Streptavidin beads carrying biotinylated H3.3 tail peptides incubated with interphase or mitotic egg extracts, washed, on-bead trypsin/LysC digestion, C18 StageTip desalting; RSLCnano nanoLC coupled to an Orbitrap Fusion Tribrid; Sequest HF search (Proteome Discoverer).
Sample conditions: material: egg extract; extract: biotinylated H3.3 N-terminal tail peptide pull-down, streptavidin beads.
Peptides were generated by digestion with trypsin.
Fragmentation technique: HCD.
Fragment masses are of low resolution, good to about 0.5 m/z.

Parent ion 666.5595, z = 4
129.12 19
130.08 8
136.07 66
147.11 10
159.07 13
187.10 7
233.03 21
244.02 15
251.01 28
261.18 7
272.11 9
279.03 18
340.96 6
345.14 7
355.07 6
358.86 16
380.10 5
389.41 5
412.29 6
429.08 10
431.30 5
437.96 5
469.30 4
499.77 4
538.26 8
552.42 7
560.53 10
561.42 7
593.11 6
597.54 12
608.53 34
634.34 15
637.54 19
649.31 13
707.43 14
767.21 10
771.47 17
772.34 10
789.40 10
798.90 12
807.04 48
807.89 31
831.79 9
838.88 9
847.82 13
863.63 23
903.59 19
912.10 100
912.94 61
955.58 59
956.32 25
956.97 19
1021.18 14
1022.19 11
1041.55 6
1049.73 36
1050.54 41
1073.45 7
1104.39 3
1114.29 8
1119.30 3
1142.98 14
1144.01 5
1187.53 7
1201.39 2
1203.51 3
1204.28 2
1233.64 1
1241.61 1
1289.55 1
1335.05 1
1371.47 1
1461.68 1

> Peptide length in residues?
It has 23 residues.

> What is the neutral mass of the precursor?
The m/z less the proton mass (1.00728), all multiplied by 4, is 2662.209 Da.

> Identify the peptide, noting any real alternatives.
YDTGEGMSPLAQMEEERREHVAK [0.99]

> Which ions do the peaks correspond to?
y1 at 147.11, y3^2 at 159.07, y11^2 at 707.43, y12^2 at 771.47, y13^2 at 807.04, y14^2 at 863.63, y15^2 at 912.10, y15^3 at 608.53, y16^2 at 955.58, y16^3 at 637.54, y17^2 at 1021.18, y18^2 at 1049.73, y19^2 at 1114.29, y20^2 at 1142.98, b2 at 279.03, b3 at 380.10, y1-H2O at 129.12, b2-H2O at 261.18, b11-H2O at 1104.39, a2 at 251.01, a5 or y13^3 at 538.26, immonium Y at 136.07

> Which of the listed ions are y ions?
y1, y3, y11, y12, y13, y14, y15, y16, y17, y18, y19 and y20.

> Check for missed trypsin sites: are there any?
2 (after R17 and R18).

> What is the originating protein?
Septin-7 (septin7, Q6GLZ5), residues 315 to 337 (shared; other genes: 2).